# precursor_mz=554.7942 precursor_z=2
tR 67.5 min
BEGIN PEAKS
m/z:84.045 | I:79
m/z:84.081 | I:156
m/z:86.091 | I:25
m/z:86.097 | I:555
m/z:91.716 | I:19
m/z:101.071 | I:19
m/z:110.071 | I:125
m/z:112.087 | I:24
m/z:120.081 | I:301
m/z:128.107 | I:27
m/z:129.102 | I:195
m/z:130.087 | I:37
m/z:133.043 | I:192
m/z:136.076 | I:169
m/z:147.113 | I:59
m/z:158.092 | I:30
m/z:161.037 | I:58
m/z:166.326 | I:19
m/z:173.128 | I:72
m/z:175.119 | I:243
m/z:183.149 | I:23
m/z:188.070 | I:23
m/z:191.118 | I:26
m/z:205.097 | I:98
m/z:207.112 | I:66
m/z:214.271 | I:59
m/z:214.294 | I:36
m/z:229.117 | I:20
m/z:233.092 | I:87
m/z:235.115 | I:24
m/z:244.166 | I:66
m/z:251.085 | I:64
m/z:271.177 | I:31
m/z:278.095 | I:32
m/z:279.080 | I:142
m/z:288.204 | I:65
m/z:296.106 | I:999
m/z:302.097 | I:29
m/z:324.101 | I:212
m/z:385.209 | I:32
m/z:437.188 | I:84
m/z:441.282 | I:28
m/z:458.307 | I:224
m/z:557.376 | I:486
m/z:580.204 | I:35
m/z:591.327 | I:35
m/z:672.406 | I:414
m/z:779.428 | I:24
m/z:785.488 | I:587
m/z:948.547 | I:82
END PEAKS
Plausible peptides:
1. C(+57.02)YLDVGLIR (prob. 0.99)
Mods: carbamidomethylation on C1
Molecular formula: C49H81N13O14S
Precursor mass error: -0.7 ppm
Explained intensity: 69%
Bond coverage: 7 of 8
Species: Dreissena polymorpha
Observed mass: 1107.574 Da
Marked peaks:
BEGIN PEAKS
m/z:84.045 | I:79 | ann:unknown
m/z:84.081 | I:156 | ann:unknown
m/z:86.091 | I:25 | ann:unknown
m/z:86.097 | I:555 | ann:immonium L/I
m/z:91.716 | I:19 | ann:unknown
m/z:101.071 | I:19 | ann:unknown
m/z:110.071 | I:125 | ann:unknown
m/z:112.087 | I:24 | ann:immonium R-NH3
m/z:120.081 | I:301 | ann:unknown
m/z:128.107 | I:27 | ann:unknown
m/z:129.102 | I:195 | ann:unknown
m/z:130.087 | I:37 | ann:unknown
m/z:133.043 | I:192 | ann:a1+
m/z:136.076 | I:169 | ann:immonium Y
m/z:147.113 | I:59 | ann:unknown
m/z:158.092 | I:30 | ann:y1-NH3+
m/z:161.037 | I:58 | ann:unknown
m/z:166.326 | I:19 | ann:unknown
m/z:173.128 | I:72 | ann:unknown
m/z:175.119 | I:243 | ann:y1+
m/z:183.149 | I:23 | ann:unknown
m/z:188.070 | I:23 | ann:unknown
m/z:191.118 | I:26 | ann:unknown
m/z:205.097 | I:98 | ann:unknown
m/z:207.112 | I:66 | ann:unknown
m/z:214.271 | I:59 | ann:unknown
m/z:214.294 | I:36 | ann:unknown
m/z:229.117 | I:20 | ann:int. LD
m/z:233.092 | I:87 | ann:unknown
m/z:235.115 | I:24 | ann:unknown
m/z:244.166 | I:66 | ann:unknown
m/z:251.085 | I:64 | ann:unknown
m/z:271.177 | I:31 | ann:y2-NH3+
m/z:278.095 | I:32 | ann:unknown
m/z:279.080 | I:142 | ann:unknown
m/z:288.204 | I:65 | ann:y2+
m/z:296.106 | I:999 | ann:a2+
m/z:302.097 | I:29 | ann:unknown
m/z:324.101 | I:212 | ann:b2+
m/z:385.209 | I:32 | ann:int. LDVG
m/z:437.188 | I:84 | ann:b3+
m/z:441.282 | I:28 | ann:y4-NH3+
m/z:458.307 | I:224 | ann:y4+
m/z:557.376 | I:486 | ann:y5+
m/z:580.204 | I:35 | ann:unknown
m/z:591.327 | I:35 | ann:unknown
m/z:672.406 | I:414 | ann:y6+
m/z:779.428 | I:24 | ann:unknown
m/z:785.488 | I:587 | ann:y7+
m/z:948.547 | I:82 | ann:y8+
END PEAKS

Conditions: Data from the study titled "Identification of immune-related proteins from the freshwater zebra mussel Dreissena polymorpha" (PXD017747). Sample organism: Dreissena polymorpha. The protease here was trypsin. Acquisition instrument: Q Exactive HF.